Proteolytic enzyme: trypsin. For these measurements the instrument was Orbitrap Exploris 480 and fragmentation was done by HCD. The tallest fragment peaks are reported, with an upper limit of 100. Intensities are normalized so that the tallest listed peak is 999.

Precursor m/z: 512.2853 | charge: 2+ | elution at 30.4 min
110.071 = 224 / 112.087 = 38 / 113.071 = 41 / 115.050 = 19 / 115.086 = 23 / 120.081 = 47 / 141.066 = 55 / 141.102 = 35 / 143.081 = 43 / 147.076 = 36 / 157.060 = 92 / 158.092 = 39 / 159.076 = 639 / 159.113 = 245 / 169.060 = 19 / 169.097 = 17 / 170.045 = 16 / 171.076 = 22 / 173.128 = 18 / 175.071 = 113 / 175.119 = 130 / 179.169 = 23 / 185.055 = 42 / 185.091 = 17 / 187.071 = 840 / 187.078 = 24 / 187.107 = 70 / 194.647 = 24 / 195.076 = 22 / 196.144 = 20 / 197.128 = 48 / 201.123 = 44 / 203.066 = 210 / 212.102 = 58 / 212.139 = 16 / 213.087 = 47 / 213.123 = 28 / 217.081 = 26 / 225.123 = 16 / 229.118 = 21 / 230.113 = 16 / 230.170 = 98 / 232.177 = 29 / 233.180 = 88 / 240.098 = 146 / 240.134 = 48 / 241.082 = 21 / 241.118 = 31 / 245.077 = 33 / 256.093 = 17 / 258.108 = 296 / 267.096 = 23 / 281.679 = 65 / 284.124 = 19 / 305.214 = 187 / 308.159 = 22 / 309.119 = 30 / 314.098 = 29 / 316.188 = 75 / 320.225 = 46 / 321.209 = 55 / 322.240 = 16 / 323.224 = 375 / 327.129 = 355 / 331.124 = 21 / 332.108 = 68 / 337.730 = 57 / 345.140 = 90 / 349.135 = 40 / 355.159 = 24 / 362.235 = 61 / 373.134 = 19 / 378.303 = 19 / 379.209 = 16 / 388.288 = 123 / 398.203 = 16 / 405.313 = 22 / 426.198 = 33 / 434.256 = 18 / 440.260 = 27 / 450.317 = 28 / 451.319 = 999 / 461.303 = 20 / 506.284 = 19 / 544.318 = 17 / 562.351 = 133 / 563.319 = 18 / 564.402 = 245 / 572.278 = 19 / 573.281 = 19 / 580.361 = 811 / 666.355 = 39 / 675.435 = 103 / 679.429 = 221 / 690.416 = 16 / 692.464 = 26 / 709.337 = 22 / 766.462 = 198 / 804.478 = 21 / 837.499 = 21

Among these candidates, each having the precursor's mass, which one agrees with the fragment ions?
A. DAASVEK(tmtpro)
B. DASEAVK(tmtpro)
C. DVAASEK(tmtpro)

A = DAASVEK(tmtpro).

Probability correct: 0.98
Peaks accounted for: AA-28 internal = 115.086, AA internal = 143.081, a2 = 159.076, SV-28 internal = 159.113, b2-18 = 169.060, SV-18 internal = 169.097, b2 = 187.071, SV internal = 187.107, VE-28 internal = 201.123, VE internal = 229.118, a3 = 230.113, b3-18 = 240.098, b3 = 258.108, tag ion = 305.214, b4-18 = 327.129, b4 = 345.140, b5-18 = 426.198, y1 = 451.319, y2-18 = 562.351, y2 = 580.361, y3 = 679.429, y4 = 766.462, y5 = 837.499